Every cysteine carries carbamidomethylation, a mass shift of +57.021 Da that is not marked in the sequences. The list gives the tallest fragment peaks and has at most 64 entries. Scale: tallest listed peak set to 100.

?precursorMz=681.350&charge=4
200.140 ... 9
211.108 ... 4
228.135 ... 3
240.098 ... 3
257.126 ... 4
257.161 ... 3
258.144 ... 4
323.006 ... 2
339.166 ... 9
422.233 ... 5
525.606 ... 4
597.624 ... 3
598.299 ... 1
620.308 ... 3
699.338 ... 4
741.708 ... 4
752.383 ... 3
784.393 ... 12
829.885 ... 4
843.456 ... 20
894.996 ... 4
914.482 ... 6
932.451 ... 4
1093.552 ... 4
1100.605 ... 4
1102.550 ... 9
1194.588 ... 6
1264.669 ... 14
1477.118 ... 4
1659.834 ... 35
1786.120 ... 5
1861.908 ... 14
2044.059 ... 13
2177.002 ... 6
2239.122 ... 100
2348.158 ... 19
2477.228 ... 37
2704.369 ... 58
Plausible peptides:
1) QVQQPVLDRYQQHGMAPLTQEQK: 90%
PTMs: none
Monoisotopic mass: 2721.3657 Da
Measured neutral mass: 2721.371 Da
Ion assignments:
y7	843.456
y7^2	422.233
y8	914.482
y10	1102.550
y11^2	620.308
y19	2239.122
b2	228.135
y2-H2O	257.161
y2-NH3	258.144
y21-H2O	2477.228
b2-NH3	211.108
b3-NH3	339.166
b14-H2O	1659.834
b16-H2O	1861.908
a2	200.140
int(QQ)	257.126

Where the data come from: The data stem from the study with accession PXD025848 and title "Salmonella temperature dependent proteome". Species sampled: Salmonella enterica subsp. enterica serovar Typhimurium str. 14028S. Recorded for this sample: strain: 14028s (NCTC 12023); genotype: wild type; material: whole cell lysate; treatment: growth temperature 20 °C; medium: LB medium. For digestion, trypsin was used. Spectra from Q Exactive.